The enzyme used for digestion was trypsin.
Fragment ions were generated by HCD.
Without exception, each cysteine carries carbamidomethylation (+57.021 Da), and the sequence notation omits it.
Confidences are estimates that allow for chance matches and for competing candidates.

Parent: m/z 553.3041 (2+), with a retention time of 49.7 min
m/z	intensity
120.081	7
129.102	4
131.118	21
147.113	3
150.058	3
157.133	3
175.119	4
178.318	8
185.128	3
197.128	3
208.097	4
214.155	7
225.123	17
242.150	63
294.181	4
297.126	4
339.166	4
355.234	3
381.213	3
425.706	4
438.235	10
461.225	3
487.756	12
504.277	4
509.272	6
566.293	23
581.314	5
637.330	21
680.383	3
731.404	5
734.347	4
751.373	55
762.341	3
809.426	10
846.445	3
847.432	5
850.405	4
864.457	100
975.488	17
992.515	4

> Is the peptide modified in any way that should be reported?
None.

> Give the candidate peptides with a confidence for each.
LQINAGAGSFK [near certain]

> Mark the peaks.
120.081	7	imm. F
129.102	4	y1-18
131.118	21	n/a
147.113	3	y1
150.058	3	n/a
157.133	3	n/a
175.119	4	n/a
178.318	8	n/a
185.128	3	n/a
197.128	3	n/a
208.097	4	n/a
214.155	7	a2
225.123	17	b2-17
242.150	63	b2
294.181	4	y2
297.126	4	n/a
339.166	4	n/a
355.234	3	b3
381.213	3	y3
425.706	4	n/a
438.235	10	y4
461.225	3	n/a
487.756	12	y10-18(2+)
504.277	4	n/a
509.272	6	y5
566.293	23	y6
581.314	5	n/a
637.330	21	y7
680.383	3	n/a
731.404	5	n/a
734.347	4	y8-17
751.373	55	y8
762.341	3	n/a
809.426	10	n/a
846.445	3	y9-18
847.432	5	y9-17
850.405	4	n/a
864.457	100	y9
975.488	17	y10-17
992.515	4	y10

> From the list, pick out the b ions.
b2 and b3.

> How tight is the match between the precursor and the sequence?
Computed m/z 553.3037, giving +0.8 ppm error.

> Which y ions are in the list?
y1, y2, y3, y4, y5, y6, y7, y8, y9 and y10.